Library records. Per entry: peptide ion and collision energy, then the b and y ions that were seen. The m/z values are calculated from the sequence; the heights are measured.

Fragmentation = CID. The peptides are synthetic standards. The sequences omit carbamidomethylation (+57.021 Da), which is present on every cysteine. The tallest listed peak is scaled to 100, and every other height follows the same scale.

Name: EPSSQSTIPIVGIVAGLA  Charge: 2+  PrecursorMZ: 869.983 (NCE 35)
260.160:4% y3
314.135:5% b3
331.198:15% y4
401.167:6% b4
430.266:3% y5
529.225:7% b5
543.350:16% y6
600.372:69% y7
616.257:9% b6
699.440:26% y8
717.305:26% b7
812.524:62% y9
909.577:7% y10
927.442:19% b9
1022.661:30% y11
1040.526:49% b10
1123.708:10% y12
1139.594:100% b11
1196.616:36% b12
1210.741:21% y13
1309.700:6% b13
1338.799:3% y14
1408.768:16% b14
1425.831:3% y15
1479.805:19% b15
1512.863:1% y16
1536.827:1% b16
1609.916:1% y17

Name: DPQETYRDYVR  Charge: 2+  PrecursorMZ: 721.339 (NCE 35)
213.087:1% b2
274.187:1% y2
341.146:1% b3
437.251:3% y3
470.188:1% b4
486.749:1% y7++
503.217:1% b8++
551.270:1% y8++
552.278:1% y4
571.236:1% b5
584.749:1% b9++
615.299:1% y9++
634.283:1% b10++
663.826:100% y10++
734.299:1% b6
871.442:1% y6
890.400:2% b7
972.490:1% y7
1005.427:2% b8
1101.532:1% y8
1168.491:1% b9
1267.559:1% b10

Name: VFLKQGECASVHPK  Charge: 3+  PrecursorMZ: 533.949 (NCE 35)
191.116:1% y3++
244.166:4% y2
247.144:10% b2
284.166:1% y5++
319.685:1% y6++
337.205:1% b6++
360.228:2% b3
381.224:2% y3
399.700:3% y7++
401.727:1% b7++
464.221:1% y8++
480.293:3% y4
481.742:3% b8++
488.323:1% b4
492.732:1% y9++
517.260:3% b9++
556.761:3% y10++
560.776:1% b10++
567.325:9% y5
610.311:1% b11++
616.382:1% b5
620.809:16% y11++
638.362:7% y6
673.403:1% b6
677.351:100% y12++
678.840:31% b12++
727.366:1% b13++
750.885:21% y13++
798.393:3% y7
802.446:3% b7
927.435:1% y8
962.476:1% b8
984.457:1% y9
1033.514:1% b9
1112.515:1% y10
1120.546:1% b10
1219.614:1% b11

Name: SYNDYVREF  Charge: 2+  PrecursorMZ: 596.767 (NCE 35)
251.103:25% b2
295.129:8% y2
357.184:1% y5++
365.146:6% b3
414.698:1% y6++
451.230:100% y3
471.719:16% y7++
480.173:22% b4
514.228:16% b8++
550.298:63% y4
553.251:7% y8++
643.236:16% b5
713.362:36% y5
742.304:31% b6
828.389:32% y6
898.405:42% b7
942.432:83% y7
1027.448:16% b8
1105.495:1% y8

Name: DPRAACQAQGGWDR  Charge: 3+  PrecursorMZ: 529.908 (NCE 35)
175.119:2% y1
185.098:1% b3++
213.087:1% b2
220.616:1% b4++
238.616:1% y3++
267.127:1% y4++
290.146:3% y2
295.638:1% y5++
336.150:7% b6++
359.667:12% y6++
369.188:2% b3
395.186:7% y7++
400.179:19% b7++
435.698:100% b8++
440.225:2% b4
459.215:5% y8++
476.225:7% y3
499.727:73% b9++
511.262:8% b5
533.247:1% y4
539.230:5% y9++
556.749:7% b11++
574.749:1% y10++
590.268:84% y5
610.267:1% y11++
649.788:5% b12++
671.293:5% b6
688.318:1% y12++
707.302:5% b13++
718.327:48% y6
736.844:1% y13++
789.364:11% y7
799.352:8% b7
870.389:8% b8
917.422:2% y8
998.447:1% b9
1055.469:1% b10
1077.453:1% y9
1112.490:1% b11

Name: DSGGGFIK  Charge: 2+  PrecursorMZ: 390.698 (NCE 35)
147.113:13% y1
203.066:37% b2
260.088:5% b3
260.197:5% y2
261.158:1% y5++
289.668:1% y6++
317.109:2% b4
333.184:7% y7++
374.131:1% b5
407.265:1% y3
464.287:5% y4
521.199:18% b6
521.308:18% y5
578.330:100% y6
634.283:8% b7
665.362:1% y7

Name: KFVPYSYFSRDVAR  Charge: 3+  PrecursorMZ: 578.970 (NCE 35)
173.116:1% y3++
175.119:6% y1
188.123:1% b3++
246.156:1% y2
276.171:4% b2
318.181:1% b5++
345.224:5% y3
352.196:1% y6++
375.239:6% b3
443.229:4% b7++
460.251:3% y4
472.292:3% b4
507.262:5% y8++
550.778:13% y9++
560.279:33% b9++
616.353:7% y5
632.309:4% y10++
635.355:5% b5
638.330:3% b10++
680.836:92% y11++
695.843:4% b11++
703.385:2% y6
722.387:6% b6
730.370:61% y12++
745.377:4% b12++
780.896:10% b13++
803.904:100% y13++
850.453:1% y7
885.451:1% b7
1013.516:1% y8
1032.519:1% b8
1100.548:1% y9
1119.551:2% b9
1263.612:1% y10
1360.664:1% y11

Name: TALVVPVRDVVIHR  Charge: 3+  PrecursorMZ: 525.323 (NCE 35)
173.092:8% b2
175.119:1% y1
213.135:3% y3++
262.669:1% y4++
286.176:12% b3
312.178:2% y2
312.203:2% y5++
385.245:9% b4
418.771:1% b8++
425.262:2% y3
447.767:1% y7++
476.285:1% b9++
484.313:6% b5
497.301:1% y8++
545.828:23% y9++
575.353:1% b11++
581.366:1% b6
595.362:34% y10++
623.399:1% y5
644.896:34% y11++
680.434:1% b7
701.438:100% y12++
736.957:3% y13++
738.426:1% y6
836.535:1% b8
894.527:1% y7
951.562:1% b9
1050.631:1% b10
1149.699:1% b11
1262.783:1% b12

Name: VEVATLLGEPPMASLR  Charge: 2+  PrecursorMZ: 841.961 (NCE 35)
328.187:1% b3
375.235:3% y3
399.224:2% b4
446.272:4% y4
479.245:1% y9++
500.271:1% b5
535.787:1% y10++
577.313:2% y5
592.329:1% y11++
613.356:11% b6
674.365:6% y6
678.371:5% y13++
726.440:25% b7
771.418:100% y7
783.461:11% b8
792.427:7% y15++
900.461:18% y8
912.504:48% b9
957.482:61% y9
1009.556:4% b10
1070.566:22% y10
1106.609:1% b11
1183.650:3% y11
1237.650:2% b12
1284.698:3% y12
1308.687:3% b13
1355.735:1% y13
1395.719:1% b14
1454.804:1% y14
1508.803:3% b15
1583.846:1% y15